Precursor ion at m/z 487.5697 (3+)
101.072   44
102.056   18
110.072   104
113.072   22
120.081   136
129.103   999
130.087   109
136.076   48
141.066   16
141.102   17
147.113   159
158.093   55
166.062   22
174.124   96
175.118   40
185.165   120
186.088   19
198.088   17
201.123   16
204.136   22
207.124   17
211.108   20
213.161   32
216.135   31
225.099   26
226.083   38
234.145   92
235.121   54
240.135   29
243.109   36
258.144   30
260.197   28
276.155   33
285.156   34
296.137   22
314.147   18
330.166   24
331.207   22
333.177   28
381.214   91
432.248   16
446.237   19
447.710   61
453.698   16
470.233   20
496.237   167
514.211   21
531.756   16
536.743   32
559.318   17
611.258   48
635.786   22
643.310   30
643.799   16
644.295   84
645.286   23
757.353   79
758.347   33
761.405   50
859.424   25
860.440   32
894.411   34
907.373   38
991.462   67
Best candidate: (+57.02)-VQNAPHNFDFSK
Assignment confidence: medium
Peak assignments: 129.103 a1, 496.237 y4, 147.113 y1, 120.081 immonium F, 130.087 y1-NH3, 110.072 immonium H, 234.145 y2, 381.214 y3, 644.295 y11-NH3²⁺, 757.353 y6, 991.462 y8, 447.710 y7²⁺, 158.093 int. NA-CO, 235.121 int. PH, 611.258 int. PHNFD, 101.072 immonium Q, 243.109 int. QN, 285.156 b2, 894.411 y7, 216.135 y2-H2O, 643.310 y5, 470.233 b4, 186.088 int. NA, 314.147 int. QNA, 207.124 int. PH-CO, 643.799 y11-H2O²⁺, 531.756 y9²⁺

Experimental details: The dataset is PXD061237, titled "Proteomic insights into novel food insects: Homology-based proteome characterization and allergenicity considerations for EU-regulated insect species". Sample details: material: dried whole insect powder. Enzyme: trypsin. Acquisition was done on Q Exactive HF.